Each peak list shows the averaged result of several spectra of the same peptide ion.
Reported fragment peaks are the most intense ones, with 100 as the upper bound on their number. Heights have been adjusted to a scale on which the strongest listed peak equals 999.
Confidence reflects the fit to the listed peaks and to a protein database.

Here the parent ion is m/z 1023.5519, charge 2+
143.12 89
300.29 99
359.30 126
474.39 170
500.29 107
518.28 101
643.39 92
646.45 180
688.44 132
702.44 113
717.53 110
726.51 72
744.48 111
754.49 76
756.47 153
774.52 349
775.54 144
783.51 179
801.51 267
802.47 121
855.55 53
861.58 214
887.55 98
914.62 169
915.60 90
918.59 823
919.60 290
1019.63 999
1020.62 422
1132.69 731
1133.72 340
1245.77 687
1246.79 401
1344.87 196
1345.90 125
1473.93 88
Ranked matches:
#1 GLLSSDEVLLTGSGATADLVK (confidence 99%)
Modified residues: none; Theoretical neutral mass: 2045.0892 Da; Share of listed intensity explained: 89%; Backbone bonds with an ion: 12 of 20
Ions assigned: 143.12: a(2), 359.30: y(3), 474.39: y(4), 646.45: y(6), 702.44: b(7), 717.53: y(7), 756.47: y(8)-H2O, 774.52: y(8), 775.54: y(8) isotope, 783.51: b(8)-H2O, 801.51: b(8), 802.47: b(8) isotope, 861.58: y(9), 914.62: b(9), 915.60: b(9) isotope, 918.59: y(10), 919.60: y(10) isotope, 1019.63: y(11), 1020.62: y(11) isotope, 1132.69: y(12), 1133.72: y(12) isotope, 1245.77: y(13), 1246.79: y(13) isotope, 1344.87: y(14), 1345.90: y(14) isotope, 1473.93: y(15)

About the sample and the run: Sample species: Zea mays. The data were collected using HCD fragmentation. Fragment tolerance: 0.5 m/z.